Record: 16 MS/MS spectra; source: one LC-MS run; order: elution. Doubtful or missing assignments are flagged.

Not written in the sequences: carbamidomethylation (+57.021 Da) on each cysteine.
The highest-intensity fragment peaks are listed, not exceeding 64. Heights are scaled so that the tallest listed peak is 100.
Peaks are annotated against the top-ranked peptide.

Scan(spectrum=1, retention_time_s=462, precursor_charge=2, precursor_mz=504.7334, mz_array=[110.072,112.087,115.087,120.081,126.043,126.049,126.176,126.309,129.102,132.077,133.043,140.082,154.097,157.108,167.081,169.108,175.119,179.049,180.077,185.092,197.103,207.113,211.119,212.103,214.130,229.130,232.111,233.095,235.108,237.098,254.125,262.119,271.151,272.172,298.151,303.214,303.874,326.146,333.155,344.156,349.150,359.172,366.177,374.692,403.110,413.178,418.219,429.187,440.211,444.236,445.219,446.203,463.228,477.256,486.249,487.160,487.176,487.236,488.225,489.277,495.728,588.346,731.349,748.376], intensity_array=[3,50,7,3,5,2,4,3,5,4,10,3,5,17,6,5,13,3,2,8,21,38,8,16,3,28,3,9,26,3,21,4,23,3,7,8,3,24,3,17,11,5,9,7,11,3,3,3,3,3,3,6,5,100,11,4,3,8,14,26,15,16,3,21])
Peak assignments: 175.119 (y1); 303.214 (y2); 489.277 (y4); 588.346 (y5); 748.376 (y6); 374.692 (y6^2); 440.211 (y7^2); 157.108 (y1-H2O); 731.349 (y6-NH3); 366.177 (y6-NH3^2); 403.110 (b3-H2O); 233.095 (a2); 495.728 (precursor-H2O^2); 112.087 (imm(R-NH3)); 133.043 (imm(C(cam)))
Shortlist:
* EMCVGEKR 99%
Error: -0.6 ppm; Backbone bonds with an ion: 6 of 7

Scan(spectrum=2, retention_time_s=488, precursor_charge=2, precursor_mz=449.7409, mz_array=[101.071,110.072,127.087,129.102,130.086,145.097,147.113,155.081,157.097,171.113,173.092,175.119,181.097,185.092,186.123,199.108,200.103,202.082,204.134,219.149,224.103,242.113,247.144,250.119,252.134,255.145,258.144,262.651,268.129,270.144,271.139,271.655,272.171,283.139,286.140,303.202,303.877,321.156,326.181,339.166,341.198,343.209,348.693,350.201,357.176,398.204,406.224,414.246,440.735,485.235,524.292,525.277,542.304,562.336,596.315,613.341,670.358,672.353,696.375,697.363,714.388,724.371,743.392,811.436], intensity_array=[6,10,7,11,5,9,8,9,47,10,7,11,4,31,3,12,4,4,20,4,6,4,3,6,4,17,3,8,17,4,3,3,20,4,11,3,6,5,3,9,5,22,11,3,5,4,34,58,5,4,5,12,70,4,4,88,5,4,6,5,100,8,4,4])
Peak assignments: 175.119 (y1); 272.171 (y2); 343.209 (y3); 414.246 (y4); 542.304 (y5); 271.655 (y5^2); 613.341 (y6); 714.388 (y7); 811.436 (y8); 406.224 (y8^2); 185.092 (b2); 286.140 (b3); 357.176 (b4); 485.235 (b5); 255.145 (y2-NH3); 326.181 (y3-NH3); 525.277 (y5-NH3); 596.315 (y6-NH3); 696.375 (y7-H2O); 697.363 (y7-NH3); 348.693 (y7-H2O^2); 268.129 (b3-H2O); 339.166 (b4-H2O); 157.097 (a2); 258.144 (a3); 440.735 (precursor-H2O^2); 145.097 (int TA-CO); 155.081 (int TA-H2O); 171.113 (int PT-CO); 173.092 (int TA); 181.097 (int PT-H2O); 199.108 (int PT); 200.103 (int AQ); 252.134 (int PTA-H2O); 270.144 (int PTA); 271.139 (int AQA); 398.204 (int PTAQ); 101.071 (imm(Q))
Shortlist:
* SPTAQAAPR 99%
Error: +0.5 ppm; Backbone bonds with an ion: 8 of 8

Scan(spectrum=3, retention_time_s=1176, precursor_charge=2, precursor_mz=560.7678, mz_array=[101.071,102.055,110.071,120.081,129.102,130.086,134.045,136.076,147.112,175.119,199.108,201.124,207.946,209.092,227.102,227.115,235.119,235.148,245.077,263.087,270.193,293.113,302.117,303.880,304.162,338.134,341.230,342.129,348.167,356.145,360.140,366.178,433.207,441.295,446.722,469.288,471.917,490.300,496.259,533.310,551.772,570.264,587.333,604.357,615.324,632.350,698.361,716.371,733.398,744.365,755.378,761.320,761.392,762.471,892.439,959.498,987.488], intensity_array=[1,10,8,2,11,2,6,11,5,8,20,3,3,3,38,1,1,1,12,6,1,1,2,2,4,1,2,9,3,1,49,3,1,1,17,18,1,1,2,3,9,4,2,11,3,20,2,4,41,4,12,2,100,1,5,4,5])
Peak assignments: 134.045 (y1); 263.087 (y2); 360.140 (y3); 270.193 (b2); 341.230 (b3); 469.288 (b4); 235.148 (b4^2); 632.350 (b5); 761.392 (b6); 987.488 (b8); 245.077 (y2-H2O); 342.129 (y3-H2O); 615.324 (b5-NH3); 744.365 (b6-NH3); 441.295 (a4); 604.357 (a5); 733.398 (a6); 959.498 (a8); 199.108 (int EP-CO); 209.092 (int EP-H2O); 227.102 (int EP); 293.113 (int YE); 338.134 (int EPE-H2O); 356.145 (int EPE); 101.071 (imm(Q)); 102.055 (imm(E)); 136.076 (imm(Y))
Shortlist:
* RLAQYEPED 99%
Error: +1.2 ppm; Backbone bonds with an ion: 7 of 8; Source protein: Leucine zipper transcription factor-like protein 1 (LZTFL1, Q9NQ48)

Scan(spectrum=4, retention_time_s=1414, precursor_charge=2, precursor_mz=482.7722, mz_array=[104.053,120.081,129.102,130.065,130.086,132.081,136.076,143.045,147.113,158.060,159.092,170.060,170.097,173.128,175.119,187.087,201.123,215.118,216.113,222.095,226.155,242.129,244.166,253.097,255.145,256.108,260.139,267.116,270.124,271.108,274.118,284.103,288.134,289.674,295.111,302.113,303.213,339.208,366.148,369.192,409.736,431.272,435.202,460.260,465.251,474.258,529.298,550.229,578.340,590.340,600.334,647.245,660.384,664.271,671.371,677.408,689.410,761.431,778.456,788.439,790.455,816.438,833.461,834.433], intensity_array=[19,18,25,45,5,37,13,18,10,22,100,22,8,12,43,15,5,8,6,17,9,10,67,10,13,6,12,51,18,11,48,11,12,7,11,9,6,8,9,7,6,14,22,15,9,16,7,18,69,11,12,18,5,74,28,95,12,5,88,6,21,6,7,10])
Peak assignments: 175.119 (y1); 303.213 (y2); 431.272 (y3); 578.340 (y4); 289.674 (y4^2); 677.408 (y5); 339.208 (y5^2); 778.456 (y6); 288.134 (b2); 660.384 (y5-NH3); 761.431 (y6-NH3); 270.124 (b2-H2O); 369.192 (b3-H2O); 260.139 (a2); 474.258 (precursor-NH3^2); 120.081 (imm(F)); 159.092 (imm(W))
Shortlist:
* WTVFQKR 99%
Error: +0.8 ppm; Backbone bonds with an ion: 6 of 6
Apparently also in the isolation window: MYAALGDPK (2+, m/z 483.24): 147.113 (y1); 244.166 (y2); 295.111 (b2); 366.148 (b3); 529.298 (y5); 600.334 (y6); 671.371 (y7); 834.433 (y8)

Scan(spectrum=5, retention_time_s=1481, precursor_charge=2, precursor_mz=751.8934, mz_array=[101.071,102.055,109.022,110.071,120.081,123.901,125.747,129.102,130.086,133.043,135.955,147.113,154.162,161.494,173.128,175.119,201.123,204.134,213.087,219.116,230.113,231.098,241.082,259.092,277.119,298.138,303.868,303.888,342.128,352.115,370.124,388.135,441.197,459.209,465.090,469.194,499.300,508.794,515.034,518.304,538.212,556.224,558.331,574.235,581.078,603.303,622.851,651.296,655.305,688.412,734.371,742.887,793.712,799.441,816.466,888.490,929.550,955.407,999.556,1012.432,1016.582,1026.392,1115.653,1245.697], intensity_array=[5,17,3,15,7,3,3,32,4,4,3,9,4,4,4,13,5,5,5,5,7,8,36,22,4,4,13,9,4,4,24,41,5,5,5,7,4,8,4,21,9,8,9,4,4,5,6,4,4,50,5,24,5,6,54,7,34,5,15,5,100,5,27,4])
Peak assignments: 147.113 (y1); 518.304 (y4); 688.412 (y6); 816.466 (y7); 929.550 (y8); 1016.582 (y9); 508.794 (y9^2); 1115.653 (y10); 558.331 (y10^2); 622.851 (y11^2); 259.092 (b2); 388.135 (b3); 574.235 (b5); 129.102 (y1-H2O); 130.086 (y1-NH3); 799.441 (y7-NH3); 999.556 (y9-NH3); 241.082 (b2-H2O); 370.124 (b3-H2O); 469.194 (b4-H2O); 556.224 (b5-H2O); 102.055 (a1); 231.098 (a2); 742.887 (precursor-H2O^2); 173.128 (int SL-CO); 201.123 (int SL); 101.071 (imm(Q))
Shortlist:
* EEEVSLQGINTRK 99%
Error: -0.9 ppm; Backbone bonds with an ion: 8 of 12; Source protein: Actin-binding protein WASF2 (WASF2, Q9Y6W5)

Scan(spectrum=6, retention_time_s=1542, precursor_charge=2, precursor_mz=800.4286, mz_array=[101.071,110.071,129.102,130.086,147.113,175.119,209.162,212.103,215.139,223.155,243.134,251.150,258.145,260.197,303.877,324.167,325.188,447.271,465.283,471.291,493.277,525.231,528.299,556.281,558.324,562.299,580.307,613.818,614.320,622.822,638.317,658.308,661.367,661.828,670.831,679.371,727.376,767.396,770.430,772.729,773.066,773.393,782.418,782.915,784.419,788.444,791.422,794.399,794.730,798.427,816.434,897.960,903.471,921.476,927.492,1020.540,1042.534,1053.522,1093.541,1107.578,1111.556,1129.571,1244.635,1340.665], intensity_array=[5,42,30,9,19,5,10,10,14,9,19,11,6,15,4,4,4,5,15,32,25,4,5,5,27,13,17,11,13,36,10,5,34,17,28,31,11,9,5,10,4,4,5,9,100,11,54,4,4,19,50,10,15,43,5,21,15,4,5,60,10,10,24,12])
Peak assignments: 147.113 (y1); 260.197 (y2); 471.291 (y4); 558.324 (y5); 784.419 (y7); 921.476 (y8); 1020.540 (y9); 1107.578 (y10); 1244.635 (y11); 622.822 (y11^2); 243.134 (b2); 493.277 (b4); 580.307 (b5); 679.371 (b6); 816.434 (b7); 1042.534 (b9); 1129.571 (b10); 1340.665 (b12); 670.831 (b12^2); 727.376 (b13^2); 129.102 (y1-H2O); 130.086 (y1-NH3); 767.396 (y7-NH3); 903.471 (y8-H2O); 562.299 (b5-H2O); 661.367 (b6-H2O); 798.427 (b7-H2O); 1111.556 (b10-H2O); 556.281 (b10-H2O^2); 661.828 (b12-H2O^2); 215.139 (a2); 465.283 (a4); 788.444 (a7); 791.422 (precursor-H2O^2); 212.103 (int PN); 223.155 (int LH-CO); 251.150 (int LH); 324.167 (int HSV); 325.188 (int PNL); 525.231 (int PESPN); 638.317 (int PESPNL); 110.071 (imm(H))
Shortlist:
* ELLHSVHPESPNLK 99%
Error: +0.6 ppm; Backbone bonds with an ion: 10 of 13; Source protein: Phosphatidylinositol-3,5-bisphosphate 3-phosphatase MTMR6 (MTMR6, Q9Y217)

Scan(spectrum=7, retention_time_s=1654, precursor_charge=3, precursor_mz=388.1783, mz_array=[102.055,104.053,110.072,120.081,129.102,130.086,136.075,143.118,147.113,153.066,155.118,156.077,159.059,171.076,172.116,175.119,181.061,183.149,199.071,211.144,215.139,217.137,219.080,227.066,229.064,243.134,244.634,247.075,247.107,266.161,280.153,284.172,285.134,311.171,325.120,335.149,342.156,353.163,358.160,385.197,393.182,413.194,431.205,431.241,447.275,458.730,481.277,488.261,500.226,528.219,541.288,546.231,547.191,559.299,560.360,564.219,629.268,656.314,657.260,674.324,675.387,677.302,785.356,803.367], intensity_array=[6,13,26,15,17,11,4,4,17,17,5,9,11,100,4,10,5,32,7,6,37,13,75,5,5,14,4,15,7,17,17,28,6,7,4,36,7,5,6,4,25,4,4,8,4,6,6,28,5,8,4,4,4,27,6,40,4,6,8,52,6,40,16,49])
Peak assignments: 147.113 (y1); 284.172 (y2); 431.241 (y3); 488.261 (y4); 244.634 (y4^2); 559.299 (y5); 280.153 (y5^2); 674.324 (y6); 803.367 (y7); 458.730 (y8^2); 247.075 (b2); 129.102 (y1-H2O); 130.086 (y1-NH3); 266.161 (y2-H2O); 656.314 (y6-H2O); 785.356 (y7-H2O); 393.182 (y7-H2O^2); 229.064 (b2-H2O); 657.260 (b6-H2O); 219.080 (a2); 215.139 (int IE-CO); 243.134 (int IE); 285.134 (int FH); 342.156 (int GFH); 358.160 (int IED); 413.194 (int AGFH); 102.055 (imm(E)); 104.053 (imm(M)); 110.072 (imm(H)); 120.081 (imm(F))
Shortlist:
* DMIEDAGFHK 99%
Error: +0.5 ppm; Backbone bonds with an ion: 8 of 9; Source protein: 2-methoxy-6-polyprenyl-1,4-benzoquinol methylase, mitochondrial (COQ5, Q5HYK3)

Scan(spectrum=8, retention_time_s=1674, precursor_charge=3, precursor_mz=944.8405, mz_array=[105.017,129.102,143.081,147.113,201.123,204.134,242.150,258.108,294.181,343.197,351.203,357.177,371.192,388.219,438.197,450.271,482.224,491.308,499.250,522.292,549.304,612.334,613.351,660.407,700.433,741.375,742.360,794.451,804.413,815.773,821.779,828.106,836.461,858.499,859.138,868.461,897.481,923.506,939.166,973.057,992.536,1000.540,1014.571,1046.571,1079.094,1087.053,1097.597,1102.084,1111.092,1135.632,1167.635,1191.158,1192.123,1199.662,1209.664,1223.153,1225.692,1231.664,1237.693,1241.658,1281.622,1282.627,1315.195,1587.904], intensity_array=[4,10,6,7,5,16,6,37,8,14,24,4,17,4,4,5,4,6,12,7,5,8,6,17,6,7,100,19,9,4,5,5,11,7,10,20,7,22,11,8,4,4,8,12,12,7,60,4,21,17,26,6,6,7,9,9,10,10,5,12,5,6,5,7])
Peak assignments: 147.113 (y1); 204.134 (y2); 351.203 (y3); 450.271 (y4); 660.407 (y6); 1000.540 (y10); 1097.597 (y11); 549.304 (y11^2); 1225.692 (y12); 613.351 (y12^2); 1587.904 (y15); 794.451 (y15^2); 858.499 (y16^2); 973.057 (y18^2); 1046.571 (y19^2); 1111.092 (y20^2); 1167.635 (y21^2); 1231.664 (y22^2); 859.138 (y23^3); 897.481 (y24^3); 143.081 (b2); 258.108 (b3); 371.192 (b4); 499.250 (b5); 612.334 (b6); 741.375 (b7); 804.413 (b14^2); 868.461 (b15^2); 1087.053 (b20^2); 1192.123 (b22^2); 1241.658 (b23^2); 1315.195 (b24^2); 129.102 (y1-H2O); 1014.571 (y19-CH4SO^2); 1079.094 (y20-CH4SO^2); 1102.084 (y20-H2O^2); 1135.632 (y21-CH4SO^2); 1199.662 (y22-CH4SO^2); 1223.153 (y22-NH3^2); 482.224 (b5-NH3); 343.197 (a4); 923.506 (precursor-CH4SO^3); 939.166 (precursor-NH3^3); 242.150 (int LQ); 357.177 (int DLQ); 438.197 (int PGPGE); 491.308 (int KPHK)
Shortlist:
* AADLQLEM[Oxidation]TQKPHKKPGPGEPLVFGK 99%
Error: -0.3 ppm; Backbone bonds with an ion: 17 of 25; Source protein: Branched-chain-amino-acid aminotransferase, mitochondrial (BCAT2, O15382)

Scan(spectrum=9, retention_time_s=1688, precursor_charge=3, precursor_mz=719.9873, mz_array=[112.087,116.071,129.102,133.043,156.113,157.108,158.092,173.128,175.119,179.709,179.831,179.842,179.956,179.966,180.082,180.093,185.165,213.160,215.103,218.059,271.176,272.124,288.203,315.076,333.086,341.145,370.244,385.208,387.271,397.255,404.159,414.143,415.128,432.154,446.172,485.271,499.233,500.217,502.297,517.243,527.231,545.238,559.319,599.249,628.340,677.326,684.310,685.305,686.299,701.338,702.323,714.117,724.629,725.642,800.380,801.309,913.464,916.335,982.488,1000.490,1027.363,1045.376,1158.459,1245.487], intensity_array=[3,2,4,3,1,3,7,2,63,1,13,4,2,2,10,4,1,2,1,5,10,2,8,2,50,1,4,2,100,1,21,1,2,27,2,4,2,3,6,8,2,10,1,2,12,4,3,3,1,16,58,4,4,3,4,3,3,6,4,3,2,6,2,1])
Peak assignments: 599.249 (y4); 801.309 (y6); 916.335 (y7); 1045.376 (y8); 1158.459 (y9); 1245.487 (y10); 800.380 (b8); 913.464 (b9); 1000.490 (b10); 129.102 (y1-H2O); 1027.363 (y8-H2O); 982.488 (b10-H2O); 133.043 (imm(C(cam)))
Shortlist:
* KPAESETGLSLEDSDCYEK 90%
Error: -0.9 ppm; Backbone bonds with an ion: 7 of 18; Source protein: RNA-binding protein 20 (RBM20, Q5T481)

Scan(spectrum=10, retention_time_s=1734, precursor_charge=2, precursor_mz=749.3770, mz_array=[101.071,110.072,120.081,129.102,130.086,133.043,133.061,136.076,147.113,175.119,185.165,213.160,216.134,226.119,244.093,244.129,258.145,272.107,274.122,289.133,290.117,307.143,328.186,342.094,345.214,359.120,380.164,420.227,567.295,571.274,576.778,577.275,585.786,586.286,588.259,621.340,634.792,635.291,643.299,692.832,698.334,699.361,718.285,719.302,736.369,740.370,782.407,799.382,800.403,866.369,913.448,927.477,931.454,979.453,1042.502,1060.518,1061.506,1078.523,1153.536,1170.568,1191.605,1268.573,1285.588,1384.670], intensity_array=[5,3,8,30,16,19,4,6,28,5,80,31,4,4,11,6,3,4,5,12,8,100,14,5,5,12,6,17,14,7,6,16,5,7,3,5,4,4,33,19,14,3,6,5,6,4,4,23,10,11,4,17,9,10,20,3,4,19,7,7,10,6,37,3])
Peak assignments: 147.113 (y1); 307.143 (y2); 420.227 (y3); 567.295 (y4); 698.334 (y5); 799.382 (y6); 927.477 (y7); 1042.502 (y8); 1170.568 (y9); 585.786 (y9^2); 1285.588 (y10); 643.299 (y10^2); 1384.670 (y11); 692.832 (y11^2); 213.160 (b2); 328.186 (b3); 571.274 (b5); 699.361 (b6); 931.454 (b8); 1078.523 (b9); 1191.605 (b10); 129.102 (y1-H2O); 130.086 (y1-NH3); 289.133 (y2-H2O); 290.117 (y2-NH3); 1153.536 (y9-NH3); 576.778 (y9-H2O^2); 577.275 (y9-NH3^2); 1268.573 (y10-NH3); 634.792 (y10-NH3^2); 782.407 (b7-H2O); 913.448 (b8-H2O); 1060.518 (b9-H2O); 185.165 (a2); 740.370 (precursor-H2O^2); 216.134 (int DK-CO); 244.093 (int DQ); 244.129 (int DK); 274.122 (int IC); 359.120 (int DQD); 380.164 (int TMF); 101.071 (imm(Q)); 120.081 (imm(F)); 133.043 (imm(C(cam))); 586.286 (y9^2 iso1); 635.291 (y10-NH3^2 iso1)
Shortlist:
* LVDQDKTMFICK 99%
Error: +1.8 ppm; Backbone bonds with an ion: 11 of 11; Source protein: Complement factor I (CFI, P05156)

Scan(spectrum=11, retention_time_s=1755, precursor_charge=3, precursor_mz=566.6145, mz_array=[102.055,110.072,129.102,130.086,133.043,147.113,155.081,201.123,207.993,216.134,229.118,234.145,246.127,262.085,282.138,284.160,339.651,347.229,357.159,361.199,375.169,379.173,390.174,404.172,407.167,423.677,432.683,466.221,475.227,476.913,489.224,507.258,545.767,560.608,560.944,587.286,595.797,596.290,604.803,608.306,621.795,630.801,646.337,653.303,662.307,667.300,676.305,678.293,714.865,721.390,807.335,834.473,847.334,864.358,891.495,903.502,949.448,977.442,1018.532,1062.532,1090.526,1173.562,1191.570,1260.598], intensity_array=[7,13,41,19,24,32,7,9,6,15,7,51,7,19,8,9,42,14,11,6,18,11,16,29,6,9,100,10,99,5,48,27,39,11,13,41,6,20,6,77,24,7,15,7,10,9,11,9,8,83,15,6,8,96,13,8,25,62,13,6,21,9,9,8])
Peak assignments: 147.113 (y1); 234.145 (y2); 347.229 (y3); 507.258 (y4); 608.306 (y5); 721.390 (y6); 361.199 (y6^2); 834.473 (y7); 891.495 (y8); 646.337 (y11^2); 714.865 (y12^2); 476.913 (y12^3); 407.167 (b4); 282.138 (b5^2); 678.293 (b6); 339.651 (b6^2); 807.335 (b7); 404.172 (b7^2); 864.358 (b8); 432.683 (b8^2); 977.442 (b9); 489.224 (b9^2); 1090.526 (b10); 545.767 (b10^2); 1191.570 (b11); 596.290 (b11^2); 676.305 (b12^2); 129.102 (y1-H2O); 130.086 (y1-NH3); 216.134 (y2-H2O); 847.334 (b8-NH3); 423.677 (b8-H2O^2); 1173.562 (b11-H2O); 587.286 (b11-H2O^2); 667.300 (b12-H2O^2); 155.081 (a2); 379.173 (a4); 949.448 (a9); 1062.532 (a10); 560.608 (precursor-H2O^3); 201.123 (int IS); 262.085 (int TC); 357.159 (int LTC-H2O); 375.169 (int LTC); 102.055 (imm(E)); 110.072 (imm(H)); 133.043 (imm(C(cam))); 560.944 (precursor-H2O^3 iso1)
Shortlist:
* [Gln->pyro-Glu]-QASHRDEGILTCISK 99%
Error: +0.8 ppm; Backbone bonds with an ion: 12 of 14; Source protein: Titin (TTN, Q8WZ42)

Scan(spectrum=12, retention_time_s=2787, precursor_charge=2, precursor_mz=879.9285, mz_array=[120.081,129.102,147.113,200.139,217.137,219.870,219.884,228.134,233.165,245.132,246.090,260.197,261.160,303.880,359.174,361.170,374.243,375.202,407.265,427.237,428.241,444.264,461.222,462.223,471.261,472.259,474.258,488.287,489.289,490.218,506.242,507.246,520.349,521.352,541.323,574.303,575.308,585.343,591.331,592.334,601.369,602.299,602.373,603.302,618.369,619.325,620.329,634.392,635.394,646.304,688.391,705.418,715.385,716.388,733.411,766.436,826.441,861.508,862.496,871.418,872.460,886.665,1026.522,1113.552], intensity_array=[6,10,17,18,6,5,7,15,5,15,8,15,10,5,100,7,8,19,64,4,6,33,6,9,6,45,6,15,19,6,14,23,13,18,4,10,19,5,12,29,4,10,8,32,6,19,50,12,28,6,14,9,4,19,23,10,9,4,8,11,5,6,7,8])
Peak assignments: 646.304 (y7); 826.441 (b8); 1026.522 (b10); 1113.552 (b11); 871.418 (precursor-NH3^2)
Shortlist:
* DRAEGALLAESPLGSSDA 60%
* anything else 40%

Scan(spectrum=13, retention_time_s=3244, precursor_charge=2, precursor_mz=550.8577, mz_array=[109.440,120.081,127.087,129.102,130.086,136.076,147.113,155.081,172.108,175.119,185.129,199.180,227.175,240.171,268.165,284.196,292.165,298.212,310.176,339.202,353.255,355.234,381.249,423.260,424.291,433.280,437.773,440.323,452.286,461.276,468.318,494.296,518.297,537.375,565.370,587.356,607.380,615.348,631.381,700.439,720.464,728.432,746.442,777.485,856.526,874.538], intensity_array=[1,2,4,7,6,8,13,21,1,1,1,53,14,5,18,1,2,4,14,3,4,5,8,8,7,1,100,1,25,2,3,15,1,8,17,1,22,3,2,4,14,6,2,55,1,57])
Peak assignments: 147.113 (y1); 310.176 (y2); 423.260 (y3); 494.296 (y4); 607.380 (y5); 720.464 (y6); 777.485 (y7); 874.538 (y8); 437.773 (y8^2); 227.175 (b2); 381.249 (b4); 129.102 (y1-H2O); 130.086 (y1-NH3); 292.165 (y2-H2O); 199.180 (a2); 353.255 (a4); 127.087 (int PG-CO); 155.081 (int PG); 185.129 (int LA); 268.165 (int LPG); 284.196 (int GIL); 298.212 (int ILA); 355.234 (int GILA); 452.286 (int PGILA); 461.276 (int LALY); 565.370 (int PGILAL); 136.076 (imm(Y))
Shortlist:
* LLPGILALYK 99%
Error: +0.3 ppm; Backbone bonds with an ion: 8 of 9; Source protein: Maestro heat-like repeat-containing protein family member 1 (MROH1, Q8NDA8)

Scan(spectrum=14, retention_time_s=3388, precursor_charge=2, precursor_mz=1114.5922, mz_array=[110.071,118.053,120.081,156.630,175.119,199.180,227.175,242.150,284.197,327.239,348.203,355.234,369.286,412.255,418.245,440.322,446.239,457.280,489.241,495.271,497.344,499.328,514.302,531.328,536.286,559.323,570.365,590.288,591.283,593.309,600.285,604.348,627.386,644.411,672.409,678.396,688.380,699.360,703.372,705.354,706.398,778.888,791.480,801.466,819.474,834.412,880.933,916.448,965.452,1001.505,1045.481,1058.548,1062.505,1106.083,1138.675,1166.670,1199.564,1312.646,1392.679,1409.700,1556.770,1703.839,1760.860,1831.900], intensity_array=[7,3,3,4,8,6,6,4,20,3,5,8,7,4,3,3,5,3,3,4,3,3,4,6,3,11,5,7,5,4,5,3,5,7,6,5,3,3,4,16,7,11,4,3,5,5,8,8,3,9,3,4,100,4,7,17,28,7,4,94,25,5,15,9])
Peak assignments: 175.119 (y1); 489.241 (y4); 590.288 (y5); 703.372 (y6); 834.412 (y7); 965.452 (y8); 1062.505 (y9); 1199.564 (y10); 600.285 (y10^2); 1312.646 (y11); 1409.700 (y12); 705.354 (y12^2); 1556.770 (y13); 778.888 (y13^2); 1703.839 (y14); 1760.860 (y15); 880.933 (y15^2); 1831.900 (y16); 916.448 (y16^2); 1001.505 (y18^2); 227.175 (b2); 284.197 (b3); 672.409 (b7); 819.474 (b8); 1166.670 (b11); 1045.481 (y9-NH3); 591.283 (y10-H2O^2); 1392.679 (y12-NH3); 801.466 (b8-H2O); 199.180 (a2); 644.411 (a7); 791.480 (a8); 1138.675 (a11); 1106.083 (precursor-NH3^2); 242.150 (int GLA); 348.203 (int PLH); 355.234 (int LGLA); 495.271 (int FPLH); 110.071 (imm(H)); 120.081 (imm(F))
Shortlist:
* LLGLAGFFPLHPMMITNAER 99%
Error: +2.4 ppm; Backbone bonds with an ion: 16 of 19; Source protein: Small ribosomal subunit protein bS16m (MRPS16, Q9Y3D3)

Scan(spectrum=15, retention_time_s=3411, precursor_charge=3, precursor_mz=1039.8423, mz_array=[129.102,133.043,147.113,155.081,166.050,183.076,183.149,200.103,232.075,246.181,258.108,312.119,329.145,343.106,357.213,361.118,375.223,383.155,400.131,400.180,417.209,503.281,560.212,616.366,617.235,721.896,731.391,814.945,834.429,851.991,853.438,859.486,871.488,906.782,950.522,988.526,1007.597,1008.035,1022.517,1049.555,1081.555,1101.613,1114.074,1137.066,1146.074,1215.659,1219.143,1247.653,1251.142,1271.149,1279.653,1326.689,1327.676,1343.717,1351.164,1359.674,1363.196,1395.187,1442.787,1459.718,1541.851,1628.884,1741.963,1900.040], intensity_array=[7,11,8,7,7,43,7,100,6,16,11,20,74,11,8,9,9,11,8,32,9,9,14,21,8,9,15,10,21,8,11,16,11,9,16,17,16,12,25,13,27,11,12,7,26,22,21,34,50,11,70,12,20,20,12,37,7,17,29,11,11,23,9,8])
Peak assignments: 147.113 (y1); 246.181 (y2); 375.223 (y3); 503.281 (y4); 616.366 (y5); 731.391 (y6); 859.486 (y7); 988.526 (y8); 1101.613 (y9); 1215.659 (y10); 1343.717 (y11); 1442.787 (y12); 721.896 (y12^2); 1541.851 (y13); 1628.884 (y14); 814.945 (y14^2); 1741.963 (y15); 871.488 (y15^2); 1900.040 (y17); 950.522 (y17^2); 1008.035 (y18^2); 1081.555 (y19^2); 1146.074 (y20^2); 1251.142 (y22^2); 1279.653 (y23^2); 1359.674 (y24^2); 1395.187 (y25^2); 1459.718 (y26^2); 200.103 (b2); 329.145 (b3); 400.180 (b4); 560.212 (b5); 617.235 (b6); 129.102 (y1-H2O); 357.213 (y3-H2O); 1326.689 (y11-NH3); 1049.555 (y19-CH4SO^2); 1114.074 (y20-CH4SO^2); 1137.066 (y20-H2O^2); 1219.143 (y22-CH4SO^2); 1247.653 (y23-CH4SO^2); 1271.149 (y23-NH3^2); 1327.676 (y24-CH4SO^2); 1351.164 (y24-NH3^2); 1363.196 (y25-CH4SO^2); 183.076 (b2-NH3); 312.119 (b3-NH3); 383.155 (b4-NH3); 155.081 (int GP); 232.075 (int AC); 258.108 (int QE); 343.106 (int EAC-H2O); 361.118 (int EAC); 133.043 (imm(C(cam)))
Shortlist:
* AQEACGPLEM[Oxidation]DSALSVVQNLEKDLQEVK 99%
Error: +1.4 ppm; Backbone bonds with an ion: 24 of 27; Source protein: Talin-1 (TLN1, Q9Y490)

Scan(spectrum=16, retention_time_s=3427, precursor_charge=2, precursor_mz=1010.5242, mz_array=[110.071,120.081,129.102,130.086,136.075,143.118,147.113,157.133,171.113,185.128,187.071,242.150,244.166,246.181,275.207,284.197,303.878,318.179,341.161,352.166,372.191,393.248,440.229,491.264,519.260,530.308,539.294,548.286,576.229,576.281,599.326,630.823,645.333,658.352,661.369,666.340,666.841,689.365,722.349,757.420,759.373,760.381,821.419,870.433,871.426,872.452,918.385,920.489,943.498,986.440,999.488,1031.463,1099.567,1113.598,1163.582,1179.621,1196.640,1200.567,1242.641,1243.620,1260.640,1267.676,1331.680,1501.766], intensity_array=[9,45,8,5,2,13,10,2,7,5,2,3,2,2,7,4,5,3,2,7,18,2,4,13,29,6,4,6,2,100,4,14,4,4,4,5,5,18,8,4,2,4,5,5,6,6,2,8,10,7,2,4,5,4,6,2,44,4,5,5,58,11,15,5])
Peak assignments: 147.113 (y1); 275.207 (y2); 722.349 (y6); 821.419 (y7); 920.489 (y8); 1163.582 (y10); 1260.640 (y11); 630.823 (y11^2); 1331.680 (y12); 666.340 (y12^2); 372.191 (b3); 519.260 (b4); 576.281 (b5); 689.365 (b6); 129.102 (y1-H2O); 130.086 (y1-NH3); 658.352 (y6-CH4SO); 757.420 (y7-CH4SO); 1196.640 (y11-CH4SO); 1243.620 (y11-NH3); 1267.676 (y12-CH4SO); 491.264 (a4); 548.286 (a5); 661.369 (a6); 143.118 (int GL-CO); 157.133 (int LA-CO); 171.113 (int GL); 185.128 (int LA); 187.071 (int AD); 242.150 (int GLA); 318.179 (int FGL); 341.161 (int PGW); 352.166 (int FFG); 440.229 (int PGWV); 539.294 (int PGWVV); 120.081 (imm(F)); 666.841 (y12^2 iso1)
Shortlist:
* [Gln->pyro-Glu]-QIFFGLAPGWVVNM[Oxidation]ADKK 99%
Error: +2.5 ppm; Backbone bonds with an ion: 11 of 17; Source protein: Large ribosomal subunit protein uL15m (MRPL15, Q9P015)

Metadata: This one is from Homo sapiens. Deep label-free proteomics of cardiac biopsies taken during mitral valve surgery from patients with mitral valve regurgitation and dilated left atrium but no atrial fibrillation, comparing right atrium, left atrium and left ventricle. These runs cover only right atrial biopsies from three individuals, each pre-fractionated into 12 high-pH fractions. Recorded for this sample: material: right atrium biopsy; clinical group: mitral valve regurgitation; fraction: 7. The proteins underwent trypsin digestion. Setup: Q Exactive, HCD.